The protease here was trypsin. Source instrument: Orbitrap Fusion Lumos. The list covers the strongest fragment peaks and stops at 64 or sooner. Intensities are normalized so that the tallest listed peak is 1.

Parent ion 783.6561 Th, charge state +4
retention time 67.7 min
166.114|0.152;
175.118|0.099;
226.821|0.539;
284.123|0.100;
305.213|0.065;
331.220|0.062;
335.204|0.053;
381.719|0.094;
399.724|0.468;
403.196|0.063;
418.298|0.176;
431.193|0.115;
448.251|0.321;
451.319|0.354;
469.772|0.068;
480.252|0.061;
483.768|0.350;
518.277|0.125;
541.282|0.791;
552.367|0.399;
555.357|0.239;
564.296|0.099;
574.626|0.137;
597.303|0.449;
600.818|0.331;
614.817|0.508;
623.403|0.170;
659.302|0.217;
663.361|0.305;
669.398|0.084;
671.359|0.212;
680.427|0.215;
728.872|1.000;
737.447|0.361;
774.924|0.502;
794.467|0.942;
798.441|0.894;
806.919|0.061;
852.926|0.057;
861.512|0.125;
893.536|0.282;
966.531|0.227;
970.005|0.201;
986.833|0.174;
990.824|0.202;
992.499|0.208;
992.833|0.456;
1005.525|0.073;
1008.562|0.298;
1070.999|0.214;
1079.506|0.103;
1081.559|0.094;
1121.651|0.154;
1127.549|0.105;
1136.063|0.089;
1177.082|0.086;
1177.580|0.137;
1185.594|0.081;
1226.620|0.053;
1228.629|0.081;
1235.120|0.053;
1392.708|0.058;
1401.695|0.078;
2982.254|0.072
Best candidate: [TMTpro]-DGSVVVLGYTDRIGSDAYNQGLSERR
Probability: 90%
Runners-up: n/a
Intensity explained: 23% | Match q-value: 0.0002 | Measured neutral mass: 3130.595 Da
Ion assignments: y1+ (175.118), y2+ (331.220), y2++ (166.114), y8++ (480.252), y10++ (597.303), y15+++ (574.626), y19++ (1079.506), y20++ (1136.063), y21++ (1185.594), y22++ (1235.120), b3+ (564.296), b4+ (663.361), b6+ (861.512), b16++ (970.005), b17++ (1005.525), y15-NH3++ (852.926), y19-NH3++ (1070.999), y20-NH3++ (1127.549), y21-NH3++ (1177.082), y22-NH3++ (1226.620), b11-H2O+ (1392.708), b12-H2O++ (774.924), whole tag (305.213), y21-NH3++ 13C (1177.580)